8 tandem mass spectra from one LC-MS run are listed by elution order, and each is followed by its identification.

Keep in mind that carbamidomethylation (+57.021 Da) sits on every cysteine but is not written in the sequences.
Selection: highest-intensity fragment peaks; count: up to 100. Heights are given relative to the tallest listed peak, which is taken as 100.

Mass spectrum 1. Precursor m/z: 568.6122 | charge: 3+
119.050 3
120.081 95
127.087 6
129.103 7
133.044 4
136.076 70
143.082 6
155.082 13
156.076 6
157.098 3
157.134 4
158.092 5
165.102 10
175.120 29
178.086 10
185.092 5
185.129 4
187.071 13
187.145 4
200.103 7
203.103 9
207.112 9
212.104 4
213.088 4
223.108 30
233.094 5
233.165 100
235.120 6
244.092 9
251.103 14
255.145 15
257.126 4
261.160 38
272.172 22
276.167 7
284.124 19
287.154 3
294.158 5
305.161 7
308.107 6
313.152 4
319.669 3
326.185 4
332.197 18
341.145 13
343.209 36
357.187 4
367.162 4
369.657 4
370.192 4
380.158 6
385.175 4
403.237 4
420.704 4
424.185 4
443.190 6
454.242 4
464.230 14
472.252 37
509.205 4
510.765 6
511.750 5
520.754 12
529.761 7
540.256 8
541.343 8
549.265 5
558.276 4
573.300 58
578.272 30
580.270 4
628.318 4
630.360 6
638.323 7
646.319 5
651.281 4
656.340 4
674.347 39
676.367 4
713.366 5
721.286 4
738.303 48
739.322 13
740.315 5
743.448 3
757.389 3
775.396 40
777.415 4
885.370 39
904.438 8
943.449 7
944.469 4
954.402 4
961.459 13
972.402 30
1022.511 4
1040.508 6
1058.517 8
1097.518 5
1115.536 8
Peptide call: FIAAGEGPGETTTEAPR (secure, 99%)
Assignments:
175.120 → y1 +R
272.172 → y2 +P
343.209 → y3 +A
472.252 → y4 +E
573.300 → y5 +T
287.154 → y5²⁺
674.347 → y6 +T
775.396 → y7 +T
904.438 → y8 +E
961.459 → y9 +G
1058.517 → y10 +P
529.761 → y10²⁺
1115.536 → y11 +G
558.276 → y11²⁺
261.160 → b2 +FI
332.197 → b3 +A
403.237 → b4 +A
646.319 → b7 +GEG
158.092 → y1-NH3
255.145 → y2-NH3
326.185 → y3-NH3
454.242 → y4-H2O
656.340 → y6-H2O
757.389 → y7-H2O
943.449 → y9-H2O
1040.508 → y10-H2O
520.754 → y10-H2O²⁺
1097.518 → y11-H2O
549.265 → y11-H2O²⁺
233.165 → a2
127.087 → int(GP-CO)
143.082 → int(AA)
155.082 → int(GP)
157.134 → int(IA-CO)
185.092 → int(TT-H2O)
185.129 → int(IA)
187.071 → int(GE)
200.103 → int(AAG)
203.103 → int(TT)
212.104 → int(GPG)
244.092 → int(GEG)
284.124 → int(EGP)
341.145 → int(GEGP)
385.175 → int(PGET)
120.081 → immonium F
Looks chimeric with: YSFCNGMTR, charge 2, m/z 568.24; its peaks: b2 251.103, y2 276.167, y4 464.230, y5 578.272, y6 738.303, y7 885.370, y8 972.402

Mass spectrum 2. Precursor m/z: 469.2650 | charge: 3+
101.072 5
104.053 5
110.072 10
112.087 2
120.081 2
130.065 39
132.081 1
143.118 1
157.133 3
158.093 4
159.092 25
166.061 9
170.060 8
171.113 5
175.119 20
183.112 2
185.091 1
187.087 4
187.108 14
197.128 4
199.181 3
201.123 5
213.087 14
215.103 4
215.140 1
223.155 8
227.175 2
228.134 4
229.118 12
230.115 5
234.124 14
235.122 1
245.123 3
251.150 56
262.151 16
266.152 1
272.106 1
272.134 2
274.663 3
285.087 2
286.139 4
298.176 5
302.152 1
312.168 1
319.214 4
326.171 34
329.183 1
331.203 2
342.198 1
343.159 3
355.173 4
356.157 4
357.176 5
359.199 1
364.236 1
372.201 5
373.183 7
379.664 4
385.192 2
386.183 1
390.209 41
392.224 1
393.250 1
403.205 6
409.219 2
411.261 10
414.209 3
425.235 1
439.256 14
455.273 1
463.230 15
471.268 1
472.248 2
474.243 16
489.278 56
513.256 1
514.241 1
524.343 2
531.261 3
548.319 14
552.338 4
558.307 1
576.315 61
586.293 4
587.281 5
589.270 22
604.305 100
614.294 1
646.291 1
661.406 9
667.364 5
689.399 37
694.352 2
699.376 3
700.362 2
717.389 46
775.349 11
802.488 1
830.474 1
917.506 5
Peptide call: LHPDLILDVQSR (secure, 99%)
Assignments:
175.119 → y1 +R
262.151 → y2 +S
390.209 → y3 +Q
489.278 → y4 +V
604.305 → y5 +D
717.389 → y6 +L
359.199 → y6²⁺
830.474 → y7 +I
251.150 → b2 +LH
463.230 → b4 +PD
576.315 → b5 +L
689.399 → b6 +I
802.488 → b7 +L
917.506 → b8 +D
158.093 → y1-NH3
245.123 → y2-NH3
372.201 → y3-H2O
373.183 → y3-NH3
471.268 → y4-H2O
472.248 → y4-NH3
586.293 → y5-H2O
587.281 → y5-NH3
699.376 → y6-H2O
700.362 → y6-NH3
558.307 → b5-H2O
223.155 → a2
548.319 → a5
661.406 → a6
185.091 → int(PD-CO)
187.108 → int(DV-CO)
199.181 → int(LI-CO)
201.123 → int(DL-CO)
213.087 → int(PD)
215.103 → int(DV)
227.175 → int(LI)
228.134 → int(VQ)
229.118 → int(DL)
326.171 → int(PDL)
343.159 → int(DVQ)
439.256 → int(PDLI)
552.338 → int(PDLIL)
667.364 → int(PDLILD)
101.072 → immonium Q
110.072 → immonium H
112.087 → immonium R-NH3

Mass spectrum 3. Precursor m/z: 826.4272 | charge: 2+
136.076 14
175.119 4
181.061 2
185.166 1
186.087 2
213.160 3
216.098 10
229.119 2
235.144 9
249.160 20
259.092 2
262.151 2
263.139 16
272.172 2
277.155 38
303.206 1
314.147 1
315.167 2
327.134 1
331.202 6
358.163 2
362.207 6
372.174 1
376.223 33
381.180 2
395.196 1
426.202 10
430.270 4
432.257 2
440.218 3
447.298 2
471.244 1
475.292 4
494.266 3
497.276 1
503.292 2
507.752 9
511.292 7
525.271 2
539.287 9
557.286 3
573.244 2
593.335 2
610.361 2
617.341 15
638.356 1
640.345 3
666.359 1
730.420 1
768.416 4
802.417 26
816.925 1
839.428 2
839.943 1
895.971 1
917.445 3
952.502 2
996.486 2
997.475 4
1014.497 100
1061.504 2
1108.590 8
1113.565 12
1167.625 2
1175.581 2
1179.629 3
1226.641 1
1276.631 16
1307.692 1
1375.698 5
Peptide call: YLVYVPDGQNAGISR (secure, 99%)
Assignments:
175.119 → y1 +R
262.151 → y2 +S
432.257 → y4 +GI
503.292 → y5 +A
617.341 → y6 +N
802.417 → y8 +GQ
917.445 → y9 +D
1014.497 → y10 +P
507.752 → y10²⁺
1113.565 → y11 +V
557.286 → y11²⁺
1276.631 → y12 +Y
1375.698 → y13 +V
277.155 → b2 +YL
376.223 → b3 +V
539.287 → b4 +Y
638.356 → b5 +V
996.486 → y10-H2O
997.475 → y10-NH3
249.160 → a2
511.292 → a4
610.361 → a5
185.166 → int(LV-CO)
186.087 → int(GQ)
213.160 → int(LV)
235.144 → int(VY-CO)
263.139 → int(VY)
314.147 → int(QNA)
362.207 → int(VYV)
475.292 → int(LVYV)
136.076 → immonium Y
Looks chimeric with: SQVEEIIGQGQQAPSGHIPFTPR, charge 3, m/z 826.09; its peaks: b2 216.098, y2 272.172, b3 315.167, y10 1108.590, y11 1179.629, y12 1307.692

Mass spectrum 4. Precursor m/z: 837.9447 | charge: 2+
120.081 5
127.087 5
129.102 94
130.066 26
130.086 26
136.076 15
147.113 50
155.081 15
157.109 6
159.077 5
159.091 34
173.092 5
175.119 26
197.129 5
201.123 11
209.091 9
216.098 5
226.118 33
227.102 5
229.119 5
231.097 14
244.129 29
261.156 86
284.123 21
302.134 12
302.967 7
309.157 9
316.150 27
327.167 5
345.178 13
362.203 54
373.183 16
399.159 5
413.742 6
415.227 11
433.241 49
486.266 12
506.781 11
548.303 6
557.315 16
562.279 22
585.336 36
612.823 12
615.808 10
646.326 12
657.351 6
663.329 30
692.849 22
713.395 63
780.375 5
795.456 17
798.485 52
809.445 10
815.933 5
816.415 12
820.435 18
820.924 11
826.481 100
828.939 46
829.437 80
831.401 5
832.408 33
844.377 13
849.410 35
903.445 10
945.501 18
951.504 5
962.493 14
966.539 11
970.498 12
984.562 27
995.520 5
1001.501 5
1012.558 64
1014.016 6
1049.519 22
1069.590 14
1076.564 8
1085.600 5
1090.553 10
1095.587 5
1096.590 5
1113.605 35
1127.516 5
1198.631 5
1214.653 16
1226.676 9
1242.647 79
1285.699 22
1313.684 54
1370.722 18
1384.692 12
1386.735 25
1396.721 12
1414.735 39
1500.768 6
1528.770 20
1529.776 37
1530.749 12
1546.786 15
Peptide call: RSELVQIWTEATNK (secure, 99%)
Assignments:
147.113 → y1 +K
261.156 → y2 +N
362.203 → y3 +T
433.241 → y4 +A
562.279 → y5 +E
663.329 → y6 +T
849.410 → y7 +W
962.493 → y8 +I
1090.553 → y9 +Q
373.183 → b3 +RSE
486.266 → b4 +L
585.336 → b5 +V
713.395 → b6 +Q
826.481 → b7 +I
413.742 → b7²⁺
1012.558 → b8 +W
506.781 → b8²⁺
1113.605 → b9 +T
1242.647 → b10 +E
1313.684 → b11 +A
657.351 → b11²⁺
1414.735 → b12 +T
1528.770 → b13 +N
129.102 → y1-H2O
130.086 → y1-NH3
244.129 → y2-NH3
345.178 → y3-NH3
415.227 → y4-H2O
831.401 → y7-H2O
1500.768 → y13-H2O
809.445 → b7-NH3
1095.587 → b9-H2O
548.303 → b9-H2O²⁺
612.823 → b10-H2O²⁺
1396.721 → b12-H2O
798.485 → a7
984.562 → a8
1214.653 → a10
1386.735 → a12
828.939 → parent-H2O²⁺
829.437 → parent-NH3²⁺
155.081 → int(AT-H2O)
173.092 → int(AT)
216.098 → int(TN)
231.097 → int(TE)
284.123 → int(TEA-H2O)
302.134 → int(TEA)
159.091 → immonium W
1096.590 → b9-H2O M+1

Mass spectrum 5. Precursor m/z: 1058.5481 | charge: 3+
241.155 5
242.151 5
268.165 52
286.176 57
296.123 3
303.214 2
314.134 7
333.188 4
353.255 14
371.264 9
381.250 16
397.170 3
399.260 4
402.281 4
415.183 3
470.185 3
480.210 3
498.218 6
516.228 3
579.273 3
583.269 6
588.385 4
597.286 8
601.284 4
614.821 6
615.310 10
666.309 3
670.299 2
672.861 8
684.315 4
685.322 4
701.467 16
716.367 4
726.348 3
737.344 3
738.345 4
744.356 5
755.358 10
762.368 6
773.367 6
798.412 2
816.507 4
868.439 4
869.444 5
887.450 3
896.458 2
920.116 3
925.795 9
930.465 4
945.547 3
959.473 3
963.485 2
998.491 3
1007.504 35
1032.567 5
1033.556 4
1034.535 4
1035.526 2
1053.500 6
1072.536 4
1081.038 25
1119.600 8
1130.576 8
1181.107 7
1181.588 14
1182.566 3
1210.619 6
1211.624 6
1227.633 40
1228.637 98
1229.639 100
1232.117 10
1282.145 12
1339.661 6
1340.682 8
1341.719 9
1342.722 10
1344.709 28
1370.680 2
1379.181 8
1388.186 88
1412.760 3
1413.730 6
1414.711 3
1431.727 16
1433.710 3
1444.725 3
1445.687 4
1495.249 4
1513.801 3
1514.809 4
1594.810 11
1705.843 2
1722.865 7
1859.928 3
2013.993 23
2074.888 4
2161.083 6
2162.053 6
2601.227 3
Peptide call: LATLPDTTTVFPGHQYSPQSSEDLSVVKR (probable, 90%)
Assignments:
303.214 → y2 +KR
402.281 → y3 +V
588.385 → y5 +SV
701.467 → y6 +L
945.547 → y8 +ED
1032.567 → y9 +S
1119.600 → y10 +S
1344.709 → y12 +PQ
672.861 → y12²⁺
1431.727 → y13 +S
716.367 → y13²⁺
1594.810 → y14 +Y
1722.865 → y15 +Q
1859.928 → y16 +H
930.465 → y16²⁺
2013.993 → y18 +PG
1007.504 → y18²⁺
2161.083 → y19 +F
1081.038 → y19²⁺
1130.576 → y20²⁺ +V
1181.107 → y21²⁺ +T
1282.145 → y23²⁺ +TT
1339.661 → y24²⁺ +D
1388.186 → y25²⁺ +P
1444.725 → y26²⁺ +L
963.485 → y26³⁺
1495.249 → y27²⁺ +T
286.176 → b3 +LAT
399.260 → b4 +L
1229.639 → y11-H2O
1413.730 → y13-H2O
1414.711 → y13-NH3
1705.843 → y15-NH3
998.491 → y18-H2O²⁺
1072.536 → y19-NH3²⁺
1379.181 → y25-H2O²⁺
268.165 → b3-H2O
381.250 → b4-H2O
371.264 → a4
296.123 → int(PDT-H2O)
314.134 → int(PDT)
415.183 → int(PDTT)
516.228 → int(PDTTT)
670.299 → int(PGHQYS)
Looks chimeric with: ATLDEATAIPPGAAVTSVDASR, charge 2, m/z 1057.04; its peaks: y3 333.188, b6 601.284, b8 773.367, y13 1227.633

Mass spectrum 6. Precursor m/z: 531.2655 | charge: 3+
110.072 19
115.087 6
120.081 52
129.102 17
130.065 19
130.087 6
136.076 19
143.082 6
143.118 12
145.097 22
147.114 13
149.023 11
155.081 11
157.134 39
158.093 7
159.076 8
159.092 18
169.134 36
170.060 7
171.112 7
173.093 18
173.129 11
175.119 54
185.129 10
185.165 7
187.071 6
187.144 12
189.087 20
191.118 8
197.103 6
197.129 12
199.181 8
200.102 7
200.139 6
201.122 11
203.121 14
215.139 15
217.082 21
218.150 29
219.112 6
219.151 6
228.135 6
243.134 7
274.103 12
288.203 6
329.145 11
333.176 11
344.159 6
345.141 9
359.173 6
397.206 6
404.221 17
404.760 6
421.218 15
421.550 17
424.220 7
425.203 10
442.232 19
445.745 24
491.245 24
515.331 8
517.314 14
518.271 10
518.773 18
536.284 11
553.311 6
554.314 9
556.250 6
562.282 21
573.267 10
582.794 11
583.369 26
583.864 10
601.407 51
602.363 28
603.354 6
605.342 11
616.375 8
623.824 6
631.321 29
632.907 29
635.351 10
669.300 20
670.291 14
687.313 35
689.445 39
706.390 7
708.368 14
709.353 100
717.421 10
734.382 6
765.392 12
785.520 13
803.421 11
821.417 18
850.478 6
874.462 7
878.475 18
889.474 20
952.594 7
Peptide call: QAEIMNPVFASADAK (secure, 99%)
Assignments:
147.114 → y1 +K
218.150 → y2 +A
333.176 → y3 +D
491.245 → y5 +SA
562.282 → y6 +A
709.353 → y7 +F
200.102 → b2 +QA
329.145 → b3 +E
442.232 → b4 +I
573.267 → b5 +M
687.313 → b6 +N
129.102 → y1-H2O
130.087 → y1-NH3
200.139 → y2-H2O
201.122 → y2-NH3
424.220 → b4-H2O
425.203 → b4-NH3
556.250 → b5-NH3
669.300 → b6-H2O
670.291 → b6-NH3
274.103 → int(SAD)
345.141 → int(ASAD)
359.173 → int(IMN)
120.081 → immonium F
219.151 → y2 M+1

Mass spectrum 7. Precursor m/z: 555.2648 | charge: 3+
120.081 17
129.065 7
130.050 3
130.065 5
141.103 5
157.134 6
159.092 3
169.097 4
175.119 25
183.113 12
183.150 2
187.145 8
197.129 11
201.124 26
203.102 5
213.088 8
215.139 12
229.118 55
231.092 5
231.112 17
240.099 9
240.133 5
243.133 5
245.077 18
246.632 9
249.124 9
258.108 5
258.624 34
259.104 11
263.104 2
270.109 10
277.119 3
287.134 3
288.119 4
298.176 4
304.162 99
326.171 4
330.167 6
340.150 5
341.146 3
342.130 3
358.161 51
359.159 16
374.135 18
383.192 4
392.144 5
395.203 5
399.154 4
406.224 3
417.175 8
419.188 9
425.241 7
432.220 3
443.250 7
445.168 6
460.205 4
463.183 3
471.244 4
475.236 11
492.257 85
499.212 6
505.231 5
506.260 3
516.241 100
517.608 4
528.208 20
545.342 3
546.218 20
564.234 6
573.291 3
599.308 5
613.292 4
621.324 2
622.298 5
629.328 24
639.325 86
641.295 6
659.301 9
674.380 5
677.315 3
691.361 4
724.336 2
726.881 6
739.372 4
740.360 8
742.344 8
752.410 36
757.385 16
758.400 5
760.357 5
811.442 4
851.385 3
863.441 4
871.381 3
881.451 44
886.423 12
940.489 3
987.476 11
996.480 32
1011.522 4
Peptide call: EFDATITEQLPDER (secure, 99%)
Assignments:
175.119 → y1 +R
304.162 → y2 +E
419.188 → y3 +D
516.241 → y4 +P
258.624 → y4²⁺
629.328 → y5 +L
757.385 → y6 +Q
886.423 → y7 +E
987.476 → y8 +T
277.119 → b2 +EF
392.144 → b3 +D
463.183 → b4 +A
564.234 → b5 +T
677.315 → b6 +I
287.134 → y2-NH3
499.212 → y4-NH3
739.372 → y6-H2O
740.360 → y6-NH3
374.135 → b3-H2O
445.168 → b4-H2O
546.218 → b5-H2O
659.301 → b6-H2O
760.357 → b7-H2O
249.124 → a2
270.109 → int(DAT-H2O)
288.119 → int(DAT)
326.171 → int(LPD)
341.146 → int(TEQ-H2O)
342.130 → int(PDE)
359.159 → int(TEQ)
120.081 → immonium F
Looks chimeric with: LPAALWAEHEALVSR, charge 3, m/z 554.97; its peaks: y5 545.342, y6 674.380, y7 811.442, y8 940.489, y9 1011.522

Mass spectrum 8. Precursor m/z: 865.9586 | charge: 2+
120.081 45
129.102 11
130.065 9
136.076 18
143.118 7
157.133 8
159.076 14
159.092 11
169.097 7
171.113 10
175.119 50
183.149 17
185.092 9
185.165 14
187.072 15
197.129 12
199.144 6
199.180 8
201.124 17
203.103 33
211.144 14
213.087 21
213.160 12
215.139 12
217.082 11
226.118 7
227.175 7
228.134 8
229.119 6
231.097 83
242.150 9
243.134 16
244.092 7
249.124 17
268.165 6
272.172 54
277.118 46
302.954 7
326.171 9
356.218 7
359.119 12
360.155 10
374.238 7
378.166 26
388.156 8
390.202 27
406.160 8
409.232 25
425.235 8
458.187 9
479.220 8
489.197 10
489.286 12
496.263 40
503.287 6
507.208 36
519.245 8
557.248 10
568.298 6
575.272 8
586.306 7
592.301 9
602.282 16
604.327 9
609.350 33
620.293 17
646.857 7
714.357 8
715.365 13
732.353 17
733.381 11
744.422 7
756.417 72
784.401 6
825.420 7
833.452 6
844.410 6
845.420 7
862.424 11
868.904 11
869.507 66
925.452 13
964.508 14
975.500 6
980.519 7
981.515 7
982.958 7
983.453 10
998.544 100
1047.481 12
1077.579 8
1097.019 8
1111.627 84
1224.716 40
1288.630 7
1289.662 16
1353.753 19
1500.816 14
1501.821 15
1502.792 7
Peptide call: TEFELLELFLSHPR (secure, 99%)
Assignments:
175.119 → y1 +R
272.172 → y2 +P
409.232 → y3 +H
496.263 → y4 +S
609.350 → y5 +L
756.417 → y6 +F
869.507 → y7 +L
998.544 → y8 +E
1111.627 → y9 +L
1224.716 → y10 +L
1353.753 → y11 +E
1500.816 → y12 +F
231.097 → b2 +TE
378.166 → b3 +F
507.208 → b4 +E
620.293 → b5 +L
733.381 → b6 +L
862.424 → b7 +E
975.500 → b8 +L
981.515 → y8-NH3
213.087 → b2-H2O
360.155 → b3-H2O
489.197 → b4-H2O
602.282 → b5-H2O
715.365 → b6-H2O
844.410 → b7-H2O
203.103 → a2
592.301 → a5
199.180 → int(LL-CO)
201.124 → int(LS)
215.139 → int(EL-CO)
227.175 → int(LL)
243.134 → int(EL)
249.124 → int(EF-CO)
277.118 → int(EF)
356.218 → int(ELL)
390.202 → int(FEL)
406.160 → int(EFE)
503.287 → int(FELL)
519.245 → int(EFEL)
120.081 → immonium F
845.420 → b7-H2O M+1
1501.821 → y12 M+1

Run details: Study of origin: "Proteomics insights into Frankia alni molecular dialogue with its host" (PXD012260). The biological source of the sample is Frankia alni ACN14a. Sample details: strain: ACN14a. Proteins were proteolysed with trypsin. Mass spectrometer used: Q Exactive.